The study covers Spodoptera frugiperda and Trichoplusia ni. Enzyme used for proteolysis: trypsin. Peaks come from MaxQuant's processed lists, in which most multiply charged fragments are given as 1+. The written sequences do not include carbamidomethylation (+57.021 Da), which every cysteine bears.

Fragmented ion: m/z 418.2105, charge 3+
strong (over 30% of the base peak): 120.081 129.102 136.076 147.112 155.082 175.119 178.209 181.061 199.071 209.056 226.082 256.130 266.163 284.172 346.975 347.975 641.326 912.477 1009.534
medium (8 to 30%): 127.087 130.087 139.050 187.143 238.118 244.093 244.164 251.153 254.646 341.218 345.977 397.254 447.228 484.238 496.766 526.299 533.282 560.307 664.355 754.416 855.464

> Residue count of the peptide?
11 residues in total.

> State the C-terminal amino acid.
K, lysine.

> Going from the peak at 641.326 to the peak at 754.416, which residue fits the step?
The separation is 113.090, consistent with leucine or isoleucine (L/I) at residue mass 113.084.

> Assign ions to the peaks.
- y(1)-H2O, 129.102
- y(1)-NH3, 130.087
- y(1), 147.112
- b(2)-H2O, 226.082
- int. PGT-H2O, 238.118
- b(2), 244.093
- y(4)-H2O++, 254.646
- int. PGT, 256.130
- y(2)-H2O, 266.163
- y(2), 284.172
- y(3), 397.254
- int. PGTLD, 484.238
- y(4), 526.299
- y(5), 641.326
- y(6), 754.416
- y(7), 855.464
- y(8), 912.477
- y(9), 1009.534

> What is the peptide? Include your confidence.
ENPGTLDEIHK [99%]

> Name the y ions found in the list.
y1, y2, y3, y4, y5, y6, y7, y8 and y9.